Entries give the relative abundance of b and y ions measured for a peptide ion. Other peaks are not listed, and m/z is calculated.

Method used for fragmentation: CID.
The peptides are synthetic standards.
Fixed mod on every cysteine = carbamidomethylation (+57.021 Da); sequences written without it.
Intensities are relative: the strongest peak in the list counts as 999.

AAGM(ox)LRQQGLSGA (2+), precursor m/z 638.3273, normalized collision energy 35
  (234.108, 210) = y3
  (347.138, 70) = b4
  (404.214, 140) = y5
  (436.724, 30) = b8²⁺
  (460.222, 50) = b5
  (465.235, 130) = b9²⁺
  (521.777, 470) = b10²⁺
  (532.273, 110) = y6
  (538.779, 50) = y10²⁺
  (565.293, 999) = b11²⁺
  (567.290, 230) = y11²⁺
  (593.803, 480) = b12²⁺
  (602.809, 100) = y12²⁺
  (616.324, 240) = b6
  (660.331, 90) = y7
  (744.382, 200) = b7
  (816.432, 200) = y8
  (872.441, 509) = b8
  (929.516, 250) = y9
  (1042.546, 729) = b10
  (1133.573, 20) = y11

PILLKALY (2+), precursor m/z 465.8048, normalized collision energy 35
  (182.081, 90) = y1
  (211.144, 330) = b2
  (295.165, 30) = y2
  (324.228, 130) = b3
  (360.736, 10) = y6²⁺
  (366.202, 20) = y3
  (375.268, 140) = b7²⁺
  (437.312, 70) = b4
  (494.297, 100) = y4
  (565.407, 30) = b5
  (607.381, 250) = y5
  (636.444, 50) = b6
  (720.465, 999) = y6
  (749.528, 160) = b7
  (833.549, 80) = y7

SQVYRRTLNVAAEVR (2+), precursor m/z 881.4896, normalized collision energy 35
  (274.187, 350) = y2
  (315.166, 50) = b3
  (545.304, 100) = y5
  (634.331, 500) = b5
  (642.878, 100) = y11²⁺
  (644.373, 150) = y6
  (680.378, 150) = b12²⁺
  (724.410, 50) = y12²⁺
  (744.900, 999) = b13²⁺
  (758.416, 100) = y7
  (773.944, 150) = y13²⁺
  (790.432, 150) = b6
  (794.434, 849) = b14²⁺
  (837.974, 150) = y14²⁺
  (871.500, 100) = y8
  (972.547, 500) = y9
  (1118.607, 100) = b9
  (1128.648, 250) = y10
  (1359.749, 200) = b12
  (1488.792, 500) = b13
  (1587.860, 100) = b14

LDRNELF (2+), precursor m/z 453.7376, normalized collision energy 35
  (166.086, 629) = y1
  (229.118, 30) = b2
  (279.170, 80) = y2
  (314.656, 90) = b5²⁺
  (339.682, 10) = y5²⁺
  (371.198, 559) = b6²⁺
  (385.219, 30) = b3
  (408.213, 30) = y3
  (499.262, 10) = b4
  (628.305, 140) = b5
  (678.357, 20) = y5
  (741.389, 999) = b6
  (793.384, 10) = y6

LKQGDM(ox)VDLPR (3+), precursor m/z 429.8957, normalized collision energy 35
  (175.119, 20) = y1
  (242.186, 150) = b2
  (250.645, 20) = y4²⁺
  (272.172, 250) = y2
  (300.179, 70) = y5²⁺
  (345.168, 150) = b6²⁺
  (370.245, 30) = b3
  (373.697, 150) = y6²⁺
  (385.256, 420) = y3
  (394.702, 180) = b7²⁺
  (452.216, 250) = b8²⁺
  (459.721, 40) = y8²⁺
  (500.283, 999) = y4
  (508.758, 50) = b9²⁺
  (523.750, 410) = y9²⁺
  (542.293, 80) = b5
  (587.798, 440) = y10²⁺
  (599.351, 260) = y5
  (689.329, 100) = b6
  (788.397, 20) = b7
  (903.424, 20) = b8

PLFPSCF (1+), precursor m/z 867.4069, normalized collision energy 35
  (326.117, 120) = y2
  (358.213, 20) = b3
  (413.149, 30) = y3
  (455.265, 20) = b4
  (510.202, 999) = y4
  (542.297, 30) = b5
  (657.270, 490) = y5
  (702.328, 140) = b6
  (770.354, 10) = y6

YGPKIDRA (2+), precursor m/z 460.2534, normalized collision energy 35
  (221.092, 40) = b2
  (246.156, 200) = y2
  (301.685, 40) = y5²⁺
  (350.211, 999) = y6²⁺
  (361.183, 160) = y3
  (378.722, 639) = y7²⁺
  (415.730, 140) = b7²⁺
  (446.240, 40) = b4
  (474.267, 410) = y4
  (559.324, 40) = b5
  (602.362, 120) = y5
  (674.351, 150) = b6
  (699.415, 110) = y6
  (756.436, 30) = y7

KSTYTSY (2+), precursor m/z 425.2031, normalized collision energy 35
  (182.081, 539) = y1
  (216.134, 30) = b2
  (269.113, 310) = y2
  (317.182, 60) = b3
  (334.666, 20) = b6²⁺
  (370.161, 140) = y3
  (480.245, 180) = b4
  (533.224, 70) = y4
  (581.293, 350) = b5
  (634.272, 30) = y5
  (668.325, 999) = b6

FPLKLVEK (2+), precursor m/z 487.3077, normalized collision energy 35
  (147.113, 30) = y1
  (243.657, 30) = b4²⁺
  (245.128, 90) = b2
  (276.155, 40) = y2
  (358.213, 50) = b3
  (365.247, 60) = y6²⁺
  (375.224, 40) = y3
  (413.773, 999) = y7²⁺
  (599.392, 30) = b5
  (616.403, 150) = y5
  (698.460, 80) = b6
  (729.487, 300) = y6
  (826.540, 120) = y7
  (827.503, 220) = b7

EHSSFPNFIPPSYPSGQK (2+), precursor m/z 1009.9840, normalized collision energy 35
  (516.278, 40) = y5
  (588.241, 40) = b5
  (679.341, 10) = y6
  (766.373, 10) = y7
  (863.426, 30) = y8
  (876.933, 10) = y16²⁺
  (945.463, 30) = y17²⁺
  (946.405, 60) = b8
  (960.479, 999) = y9
  (1059.489, 519) = b9
  (1073.563, 60) = y10
  (1156.542, 10) = b10
  (1220.631, 10) = y11
  (1334.674, 10) = y12
  (1431.727, 220) = y13
  (1503.690, 30) = b13
  (1578.795, 20) = y14
  (1665.827, 20) = y15
  (1752.859, 20) = y16